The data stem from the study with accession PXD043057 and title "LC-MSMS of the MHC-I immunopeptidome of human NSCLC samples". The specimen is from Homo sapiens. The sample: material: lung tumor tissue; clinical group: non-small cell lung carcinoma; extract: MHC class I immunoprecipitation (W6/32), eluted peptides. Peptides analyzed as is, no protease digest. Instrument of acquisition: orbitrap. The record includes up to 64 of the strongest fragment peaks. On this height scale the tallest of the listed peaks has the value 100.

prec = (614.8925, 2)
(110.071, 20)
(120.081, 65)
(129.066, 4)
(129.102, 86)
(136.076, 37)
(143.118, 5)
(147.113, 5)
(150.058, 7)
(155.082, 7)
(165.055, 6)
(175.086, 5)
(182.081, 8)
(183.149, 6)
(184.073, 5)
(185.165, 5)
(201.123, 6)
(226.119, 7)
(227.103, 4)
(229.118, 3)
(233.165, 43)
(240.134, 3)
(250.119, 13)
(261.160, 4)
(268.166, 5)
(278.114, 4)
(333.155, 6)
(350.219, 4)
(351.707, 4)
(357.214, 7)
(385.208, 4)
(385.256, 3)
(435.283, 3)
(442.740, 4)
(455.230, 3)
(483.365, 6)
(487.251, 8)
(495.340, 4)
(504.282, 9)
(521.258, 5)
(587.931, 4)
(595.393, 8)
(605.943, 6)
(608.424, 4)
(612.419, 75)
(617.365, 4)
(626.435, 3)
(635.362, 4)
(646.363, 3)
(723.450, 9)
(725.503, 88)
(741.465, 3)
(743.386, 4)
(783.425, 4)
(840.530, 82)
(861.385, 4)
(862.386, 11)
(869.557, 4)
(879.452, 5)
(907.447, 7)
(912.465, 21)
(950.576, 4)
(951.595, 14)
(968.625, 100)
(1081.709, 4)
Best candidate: FIKDLPIRKV
Probability: 0.99
PTMs: none | Chemical formula: C59H101N15O13 | Calculated monoisotopic mass: 1227.7703 Da | Matched intensity: 58% | Backbone bonds with an ion: 5 of 9 | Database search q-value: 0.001 | From protein: DNA polymerase kappa (POLK, Q9UBT6) | Residues: 345-354 | Species: Homo sapiens | Observed mass: 1227.770 Da | Order taken from the database: P6-V10
Fragment matches: imm(F) = 120.081, int DL-CO = 201.123, int DL = 229.118, a2+ = 233.165, b2+ = 261.160, int IKD = 357.214, y3-NH3+ = 385.256, b4-NH3+ = 487.251, int PIRK = 495.340, b4+ = 504.282, y5-NH3+ = 595.393, y5+ = 612.419, b5+ = 617.365, y6+ = 725.503, y7+ = 840.530, y8-NH3+ = 951.595, y8+ = 968.625, y9+ = 1081.709